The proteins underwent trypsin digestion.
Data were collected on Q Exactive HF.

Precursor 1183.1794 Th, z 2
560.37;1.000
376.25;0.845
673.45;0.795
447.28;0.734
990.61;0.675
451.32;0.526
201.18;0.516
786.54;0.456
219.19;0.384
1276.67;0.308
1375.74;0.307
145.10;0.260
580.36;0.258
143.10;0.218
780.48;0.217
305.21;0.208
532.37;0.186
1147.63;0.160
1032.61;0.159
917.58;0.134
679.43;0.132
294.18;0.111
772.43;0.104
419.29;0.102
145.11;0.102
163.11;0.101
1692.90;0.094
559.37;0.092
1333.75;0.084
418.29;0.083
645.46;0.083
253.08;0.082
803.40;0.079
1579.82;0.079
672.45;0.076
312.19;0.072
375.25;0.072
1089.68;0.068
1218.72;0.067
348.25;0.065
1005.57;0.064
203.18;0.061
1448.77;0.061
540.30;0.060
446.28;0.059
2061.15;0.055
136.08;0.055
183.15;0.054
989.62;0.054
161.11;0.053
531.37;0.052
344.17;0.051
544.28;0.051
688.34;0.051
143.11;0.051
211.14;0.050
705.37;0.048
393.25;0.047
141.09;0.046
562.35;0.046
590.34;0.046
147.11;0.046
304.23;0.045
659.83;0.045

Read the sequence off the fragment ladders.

A neutral mass of 2364.344 Da follows from the precursor at m/z 1183.1794 with charge 2+.

y ladder from the C-terminus, baseline water + proton = 19.018:
y1 451.32: +432.30 = K(+304.21)
y2 580.36: +129.04 = E
y3 679.43: +99.07 = V
y4 780.48: +101.05 = T
y6 990.61: +210.13 = a gap, perhaps L/I + P
y7 1089.68: +99.07 = V
y8 1218.72: +129.04 = E
y9 1333.75: +115.03 = D
y10 1448.77: +115.02 = D
y11 1579.82: +131.05 = M
y12 1692.90: +113.08 = L/I
The last y ion falls 672.45 short of MH+, which corresponds to a stretch that the mass alone does not identify

The b ions, taken from the N-terminus, build up from a proton (1.007):
b1 376.25: +375.24 = A with the terminal +304.21
b2 447.28: +71.03 = A
b3 560.37: +113.09 = L/I
b4 673.45: +113.08 = L/I
b5 786.54: +113.09 = L/I
b6 917.58: +131.04 = M
b7 1032.61: +115.03 = D
b8 1147.63: +115.02 = D
b9 1276.67: +129.04 = E
b10 1375.74: +99.07 = V

These singly charged ions give only part of the sequence: [+304.2054]-AALLLMDDEV<gap 210.13>TVEK[+304.2054]. I and L are not distinguished.

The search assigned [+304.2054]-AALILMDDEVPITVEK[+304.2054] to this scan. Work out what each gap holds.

210.13 Da is PI, whose residues add up to 210.137.
Its calculated mass is 2364.344 Da, and the precursor gives 2364.344.

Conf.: near certain, 99%
Annotation: 183.15 -> internal PI-CO, 211.14 -> internal PI, 294.18 -> internal PIT-H2O, 305.21 -> whole tag, 312.19 -> internal PIT, 348.25 -> a1, 376.25 -> b1, 419.29 -> a2, 447.28 -> b2, 451.32 -> y1, 532.37 -> a3, 540.30 -> internal PITVE, 560.37 -> b3, 562.35 -> y2-H2O, 580.36 -> y2, 645.46 -> a4, 673.45 -> b4, 679.43 -> y3, 780.48 -> y4, 786.54 -> b5, 917.58 -> b6, 990.61 -> y6, 1032.61 -> b7, 1089.68 -> y7, 1147.63 -> b8, 1218.72 -> y8, 1276.67 -> b9, 1333.75 -> y9, 1375.74 -> b10, 1448.77 -> y10, 1579.82 -> y11, 1692.90 -> y12